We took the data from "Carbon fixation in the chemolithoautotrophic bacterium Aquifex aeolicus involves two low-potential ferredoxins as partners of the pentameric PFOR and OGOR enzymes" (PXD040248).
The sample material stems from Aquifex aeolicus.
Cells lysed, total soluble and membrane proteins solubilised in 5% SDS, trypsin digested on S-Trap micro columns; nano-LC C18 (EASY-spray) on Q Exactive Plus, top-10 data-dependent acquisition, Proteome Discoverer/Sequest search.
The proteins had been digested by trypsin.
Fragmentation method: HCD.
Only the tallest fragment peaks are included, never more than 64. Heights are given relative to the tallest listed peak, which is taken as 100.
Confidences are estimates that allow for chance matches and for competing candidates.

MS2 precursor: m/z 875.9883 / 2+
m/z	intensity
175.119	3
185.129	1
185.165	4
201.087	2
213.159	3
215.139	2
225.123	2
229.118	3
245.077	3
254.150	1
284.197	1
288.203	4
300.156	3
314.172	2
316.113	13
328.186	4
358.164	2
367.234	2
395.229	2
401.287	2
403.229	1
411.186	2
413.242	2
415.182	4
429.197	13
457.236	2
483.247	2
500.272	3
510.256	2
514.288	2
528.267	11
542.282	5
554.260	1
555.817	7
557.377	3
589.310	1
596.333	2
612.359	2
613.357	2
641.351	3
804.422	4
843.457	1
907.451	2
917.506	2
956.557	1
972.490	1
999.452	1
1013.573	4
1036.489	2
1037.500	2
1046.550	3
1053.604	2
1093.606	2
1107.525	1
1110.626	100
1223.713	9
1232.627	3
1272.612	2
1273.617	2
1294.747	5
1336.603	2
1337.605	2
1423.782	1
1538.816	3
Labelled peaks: y1 +R (175.119); y2 +L (288.203); y3 +L (401.287); y5 +GV (557.377); y8 +D(cam)NI (956.557); y9 +G (1013.573); y10 +P (1110.626); y10^2 (555.817); y11 +L (1223.713); y11^2 (612.359); y12 +A (1294.747); y13 +E (1423.782); y14 +D (1538.816); b2 +VL (213.159); b3 +D (328.186); b5 +EA (528.267); b6 +L (641.351); y10-NH3 (1093.606); b5-H2O (510.256); a2 (185.165); a5 (500.272); a6 (613.357); AL internal (185.129); EA internal (201.087); LD internal (229.118); DE internal (245.077); EAL internal (314.172); DEA internal (316.113); LDEA internal (429.197); PGD(cam)NI internal (554.260)
Peptide call: VLDEALPGD(cam)NIGVLLR - 0.70; alternatively something else - 0.30